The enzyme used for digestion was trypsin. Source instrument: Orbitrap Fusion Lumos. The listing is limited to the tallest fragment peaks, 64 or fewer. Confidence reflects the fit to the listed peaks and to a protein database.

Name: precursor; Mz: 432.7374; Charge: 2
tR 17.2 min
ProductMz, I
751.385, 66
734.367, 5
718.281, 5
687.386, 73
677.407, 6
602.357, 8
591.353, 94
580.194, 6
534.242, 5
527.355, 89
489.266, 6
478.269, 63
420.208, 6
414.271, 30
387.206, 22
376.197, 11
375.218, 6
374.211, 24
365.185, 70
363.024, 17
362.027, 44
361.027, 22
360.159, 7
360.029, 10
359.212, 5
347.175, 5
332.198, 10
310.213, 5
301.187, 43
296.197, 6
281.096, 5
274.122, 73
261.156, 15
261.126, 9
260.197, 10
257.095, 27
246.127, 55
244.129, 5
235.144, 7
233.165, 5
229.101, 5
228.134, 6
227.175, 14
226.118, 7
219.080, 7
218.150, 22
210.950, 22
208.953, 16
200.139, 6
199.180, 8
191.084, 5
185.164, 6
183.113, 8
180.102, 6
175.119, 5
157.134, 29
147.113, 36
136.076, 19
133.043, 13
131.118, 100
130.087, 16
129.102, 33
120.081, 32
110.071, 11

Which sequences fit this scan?
LC[Carbamidomethyl]LIM[Oxidation]AK 99%

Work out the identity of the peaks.
y1-H2O 129.10
y1-NH3 130.09
imm C(cam) 133.04
y1 147.11
y2-H2O 200.14
y2 218.15
a2 246.13
b2 274.12
y3-CH4SO 301.19
y3-H2O 347.18
a3 359.21
y3 365.19
internal LIM[Oxidation] 374.21
y6²⁺ 376.20
b3 387.21
y4-CH4SO 414.27
y4 478.27
y5-CH4SO 527.36
internal C[Carbamidomethyl]LIM[Oxidation] 534.24
y5 591.35
y6-CH4SO 687.39
y6 751.39

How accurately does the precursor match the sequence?
Calc. m/z 432.7377, error -0.7 ppm.

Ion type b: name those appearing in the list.
b2 and b3.